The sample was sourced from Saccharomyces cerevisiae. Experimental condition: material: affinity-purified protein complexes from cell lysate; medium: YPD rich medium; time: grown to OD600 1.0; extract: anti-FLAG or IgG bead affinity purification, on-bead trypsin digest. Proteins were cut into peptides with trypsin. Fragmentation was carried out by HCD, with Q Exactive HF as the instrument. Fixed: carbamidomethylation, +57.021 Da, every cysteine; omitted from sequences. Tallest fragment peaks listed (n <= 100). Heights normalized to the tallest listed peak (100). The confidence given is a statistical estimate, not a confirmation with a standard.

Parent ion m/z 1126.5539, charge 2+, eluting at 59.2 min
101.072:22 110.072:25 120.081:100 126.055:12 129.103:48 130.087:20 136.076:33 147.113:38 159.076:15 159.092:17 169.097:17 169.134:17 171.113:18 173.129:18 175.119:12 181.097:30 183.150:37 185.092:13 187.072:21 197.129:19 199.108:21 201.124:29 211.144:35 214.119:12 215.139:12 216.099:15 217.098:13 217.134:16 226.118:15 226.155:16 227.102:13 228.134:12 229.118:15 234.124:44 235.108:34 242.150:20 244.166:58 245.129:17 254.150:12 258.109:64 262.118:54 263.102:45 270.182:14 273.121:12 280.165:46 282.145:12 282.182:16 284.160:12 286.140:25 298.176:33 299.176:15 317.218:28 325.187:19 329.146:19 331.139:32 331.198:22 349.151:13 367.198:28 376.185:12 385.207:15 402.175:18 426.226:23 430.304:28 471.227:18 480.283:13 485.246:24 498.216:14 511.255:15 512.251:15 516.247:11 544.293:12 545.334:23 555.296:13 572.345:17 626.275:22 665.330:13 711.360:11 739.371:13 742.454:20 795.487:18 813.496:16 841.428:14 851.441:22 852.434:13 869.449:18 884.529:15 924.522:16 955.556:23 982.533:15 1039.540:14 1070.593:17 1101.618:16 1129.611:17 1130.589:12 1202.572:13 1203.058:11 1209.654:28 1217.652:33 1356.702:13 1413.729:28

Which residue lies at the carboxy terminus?
The residue is lysine (K).

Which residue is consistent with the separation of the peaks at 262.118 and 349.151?
Here the gap is 87.033, a match for serine (S) with its residue mass of 87.032.

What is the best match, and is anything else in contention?
NFSATGNFGFGIDEHIDLGIK
Probability correct: 0.99
Lower-ranked matches: n/a

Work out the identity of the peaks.
110.072 = immonium H; 120.081 = immonium F; 129.103 = y1-18; 130.087 = y1-17; 147.113 = y1; 234.124 = a2; 262.118 = b2; 273.121 = int. TGN; 286.140 = int. GID; 317.218 = y3; 331.139 = b3-18; 349.151 = b3; 402.175 = b4-18; 430.304 = y4; 545.334 = y5; 795.487 = y7; 924.522 = y8; 1039.540 = y9; 1209.654 = y11; 1356.702 = y12; 1413.729 = y13

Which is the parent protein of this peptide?
Large ribosomal subunit protein uL5A (RPL11A, P0C0W9), residues 95 to 115; number of other genes with the same peptide: 1.

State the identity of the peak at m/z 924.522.
m/z 924.522 is assigned as y8, that is, the last 8 residues (EHIDLGIK), charge 1+.

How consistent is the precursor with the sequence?
The calculated m/z is 1126.5527, so the error is +1.0 ppm.